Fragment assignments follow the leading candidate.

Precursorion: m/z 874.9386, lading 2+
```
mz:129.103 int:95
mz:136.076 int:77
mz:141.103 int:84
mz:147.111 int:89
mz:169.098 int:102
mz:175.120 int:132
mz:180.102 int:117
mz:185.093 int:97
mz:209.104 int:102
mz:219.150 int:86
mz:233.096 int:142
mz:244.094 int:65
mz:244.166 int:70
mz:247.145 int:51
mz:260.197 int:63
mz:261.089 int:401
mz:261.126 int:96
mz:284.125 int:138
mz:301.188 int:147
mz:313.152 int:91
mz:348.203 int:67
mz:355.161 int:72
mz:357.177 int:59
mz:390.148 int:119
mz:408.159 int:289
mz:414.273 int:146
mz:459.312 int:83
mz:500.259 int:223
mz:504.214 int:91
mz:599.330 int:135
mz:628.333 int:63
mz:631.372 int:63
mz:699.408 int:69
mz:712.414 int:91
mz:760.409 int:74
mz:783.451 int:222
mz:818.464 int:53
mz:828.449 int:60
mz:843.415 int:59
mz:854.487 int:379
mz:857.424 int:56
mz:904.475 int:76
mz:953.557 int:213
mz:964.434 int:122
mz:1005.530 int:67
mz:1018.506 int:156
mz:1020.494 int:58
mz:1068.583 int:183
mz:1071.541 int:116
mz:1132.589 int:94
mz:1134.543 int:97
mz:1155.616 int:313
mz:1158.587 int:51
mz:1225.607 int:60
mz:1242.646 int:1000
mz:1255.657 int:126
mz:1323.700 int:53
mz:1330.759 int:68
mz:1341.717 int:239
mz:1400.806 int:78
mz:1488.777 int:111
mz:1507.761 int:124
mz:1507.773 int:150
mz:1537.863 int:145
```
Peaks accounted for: 175.12 = y1, 500.26 = y4, 599.33 = y5, 712.41 = y6, 783.45 = y7, 854.49 = y8, 953.56 = y9, 1068.58 = y10, 1155.62 = y11, 1242.65 = y12, 1341.72 = y13, 1488.78 = y14, 261.09 = b2, 408.16 = b3, 1323.70 = y13-H2O, 390.15 = b3-H2O, 233.10 = a2, 219.15 = internal FV-CO, 247.15 = internal FV, 357.18 = internal DVAA
First choice: EMFVSSDVAALVSHTR - 99%
Modified residues: none; Chemical formula: C75H121N21O25S; Calculated mass: 1747.8563 Da; Mass error: +3.6 ppm; Explained intensity: 53%; Cleavages seen: 12 of 15; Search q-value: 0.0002; Protein: Glutamine--fructose-6-phosphate aminotransferase [isomerizing] (glmS4, A0ABY3Z5U5); Measured neutral mass: 1747.863 Da; Order taken from the database: E1-M2, S13-T15

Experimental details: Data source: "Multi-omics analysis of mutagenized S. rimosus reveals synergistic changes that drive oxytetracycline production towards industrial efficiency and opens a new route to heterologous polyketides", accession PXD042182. The sample was prepared from Streptomyces rimosus subsp. rimosus. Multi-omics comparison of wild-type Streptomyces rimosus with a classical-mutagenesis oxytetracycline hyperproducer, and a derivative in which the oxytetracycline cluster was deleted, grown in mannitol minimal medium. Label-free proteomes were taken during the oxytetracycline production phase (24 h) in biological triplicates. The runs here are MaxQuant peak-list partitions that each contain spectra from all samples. Conditions of this sample: material: cells. Cleavage enzyme: trypsin. These spectra were measured on Q Exactive HF. These are deconvoluted peaks, so an ion of higher charge, the precursor included, can appear at its 1+ m/z.